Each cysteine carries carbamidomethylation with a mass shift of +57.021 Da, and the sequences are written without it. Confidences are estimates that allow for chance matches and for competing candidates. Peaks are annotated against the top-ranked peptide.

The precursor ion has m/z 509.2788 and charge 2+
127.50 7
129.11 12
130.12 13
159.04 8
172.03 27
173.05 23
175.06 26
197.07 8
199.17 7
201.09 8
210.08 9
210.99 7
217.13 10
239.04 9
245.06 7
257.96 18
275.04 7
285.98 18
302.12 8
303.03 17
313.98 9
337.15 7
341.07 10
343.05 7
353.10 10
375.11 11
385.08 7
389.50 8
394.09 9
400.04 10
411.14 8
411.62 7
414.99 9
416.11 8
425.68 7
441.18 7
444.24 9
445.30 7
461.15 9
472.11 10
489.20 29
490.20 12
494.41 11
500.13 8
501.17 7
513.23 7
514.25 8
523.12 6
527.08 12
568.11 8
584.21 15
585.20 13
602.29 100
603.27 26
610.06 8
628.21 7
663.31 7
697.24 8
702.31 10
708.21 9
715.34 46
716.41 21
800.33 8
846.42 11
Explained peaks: 175.06 y1 +R | 375.11 y3 +LS | 489.20 y4 +N | 602.29 y5 +I | 715.34 y6 +L | 846.42 y7 +M | 172.03 b2 +GN | 303.03 b3 +M | 416.11 b4 +L | 285.98 b3-NH3 | 275.04 a3 | 500.13 p-H2O++ | 490.20 y4 13C | 603.27 y5 13C | 716.41 y6 13C
Candidates, best first: {"GNMLINLSR": "confident"}
Chemical formula: C42H76N14O13S; Calculated monoisotopic mass: 1016.5437 Da; Error: -0.6 ppm; Matched intensity: 45%; Bonds covered: 6 of 8; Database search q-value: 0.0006; From protein: Tetratricopeptide TPR_2 (Tery_0626, Q118K6); Order taken from the database: G1-N2, L7-S8

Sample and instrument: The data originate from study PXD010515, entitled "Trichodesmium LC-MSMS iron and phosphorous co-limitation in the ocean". The sample was prepared from Trichodesmium erythraeum IMS101. Conditions of this sample: strain: IMS101. The protease here was trypsin. Run on Orbitrap Fusion. The fragment scans are low resolution (about ±0.5 m/z).